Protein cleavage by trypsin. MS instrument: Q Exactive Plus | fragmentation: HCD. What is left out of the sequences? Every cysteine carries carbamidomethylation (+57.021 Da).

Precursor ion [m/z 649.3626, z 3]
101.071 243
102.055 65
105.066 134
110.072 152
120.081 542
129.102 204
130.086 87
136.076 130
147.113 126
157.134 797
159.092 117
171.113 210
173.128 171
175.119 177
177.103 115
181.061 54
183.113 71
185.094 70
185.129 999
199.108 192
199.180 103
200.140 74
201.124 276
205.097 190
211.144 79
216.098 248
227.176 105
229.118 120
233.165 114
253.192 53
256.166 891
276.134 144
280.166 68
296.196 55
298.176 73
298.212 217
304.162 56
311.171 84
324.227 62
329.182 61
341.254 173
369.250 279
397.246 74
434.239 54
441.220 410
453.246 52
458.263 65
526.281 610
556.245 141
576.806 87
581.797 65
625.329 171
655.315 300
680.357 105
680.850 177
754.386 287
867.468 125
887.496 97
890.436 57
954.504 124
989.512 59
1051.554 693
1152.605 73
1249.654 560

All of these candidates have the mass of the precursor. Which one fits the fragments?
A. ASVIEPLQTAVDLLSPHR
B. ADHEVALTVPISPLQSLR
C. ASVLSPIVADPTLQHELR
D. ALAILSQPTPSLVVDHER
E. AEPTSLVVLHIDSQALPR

ALAILSQPTPSLVVDHER, candidate D. Matched b and y ions per candidate: 1 for A, 1 for B, 2 for C, 18 for D and 1 for E.

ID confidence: high, 99%
Matched peaks: 101.07 imm. Q | 102.06 imm. E | 110.07 imm. H | 157.13 a2 | 171.11 int PT-CO | 173.13 int LS-CO | 175.12 y1 | 183.11 int LS-H2O | 185.09 int PS | 185.13 b2 | 199.11 int PT | 199.18 int IL-CO | 201.12 int LS | 216.10 int SQ | 227.18 int IL | 256.17 b3 | 280.17 int PSL-H2O | 298.18 int PSL | 298.21 int LAI | 304.16 y2 | 311.17 int LSQ-H2O | 329.18 int LSQ | 341.25 a4 | 369.25 b4 | 397.25 int PSLV | 434.24 y7^2+ | 441.22 y3 | 526.28 y9^2+ | 556.25 y4 | 576.81 y10^2+ | 625.33 y11^2+ | 655.32 y5 | 680.36 y12-H2O^2+ | 680.85 y12-NH3^2+ | 754.39 y6 | 867.47 y7 | 954.50 y8 | 1051.55 y9 | 1152.61 y10 | 1249.65 y11